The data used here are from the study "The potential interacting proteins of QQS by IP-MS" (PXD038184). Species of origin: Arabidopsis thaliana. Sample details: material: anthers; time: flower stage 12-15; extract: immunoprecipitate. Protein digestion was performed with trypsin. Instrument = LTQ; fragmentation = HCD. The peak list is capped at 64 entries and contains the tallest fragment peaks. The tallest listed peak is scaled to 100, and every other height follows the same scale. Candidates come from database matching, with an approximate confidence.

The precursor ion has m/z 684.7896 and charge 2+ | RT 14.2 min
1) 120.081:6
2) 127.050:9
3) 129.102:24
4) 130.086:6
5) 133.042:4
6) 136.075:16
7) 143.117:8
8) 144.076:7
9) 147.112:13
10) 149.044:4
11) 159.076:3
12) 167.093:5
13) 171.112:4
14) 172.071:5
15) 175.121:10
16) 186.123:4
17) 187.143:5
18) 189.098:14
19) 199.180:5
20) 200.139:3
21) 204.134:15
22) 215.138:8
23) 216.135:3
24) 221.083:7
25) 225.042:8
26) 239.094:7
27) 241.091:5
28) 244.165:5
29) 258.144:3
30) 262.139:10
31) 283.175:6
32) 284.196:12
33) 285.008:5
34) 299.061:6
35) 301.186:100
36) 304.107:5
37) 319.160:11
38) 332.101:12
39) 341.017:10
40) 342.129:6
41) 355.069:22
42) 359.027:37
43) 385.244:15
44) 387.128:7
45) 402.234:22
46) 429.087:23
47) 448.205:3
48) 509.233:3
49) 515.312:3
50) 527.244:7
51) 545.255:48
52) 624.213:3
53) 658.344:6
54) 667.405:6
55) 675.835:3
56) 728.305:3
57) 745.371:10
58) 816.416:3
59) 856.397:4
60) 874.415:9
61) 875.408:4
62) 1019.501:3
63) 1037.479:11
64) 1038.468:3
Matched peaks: y(1)+ +K = 147.112, y(2)+ +G = 204.134, y(3)+ +D = 319.160, y(4)+ +E = 448.205, y(5)+ +P = 545.255, y(6)+ +L = 658.344, y(7)+ +S = 745.371, y(8)+ +E = 874.415, y(9)+ +Y = 1037.479, b(1)+ +[Carbamidomethyl]-N = 172.071, b(2)+ +C[Carbamidomethyl] = 332.101, b(4)+ +YE = 624.213, y(1)-H2O+ = 129.102, y(1)-NH3+ = 130.086, y(2)-H2O+ = 186.123, y(5)-H2O+ = 527.244, y(8)-H2O+ = 856.397, a(1)+ = 144.076, a(2)+ = 304.107, PED internal = 342.129, imm(C(cam)) = 133.042, imm(Y) = 136.075
What it could be: {"[Carbamidomethyl]-NC[Carbamidomethyl]YESLPEDGK": "fairly confident, 90%"}
Modified residues: carbamidomethylation on the N-terminus and carbamidomethylation on C2; Theoretical neutral mass: 1367.5663 Da; Explained intensity: 35%; Residues the ladder does not order: none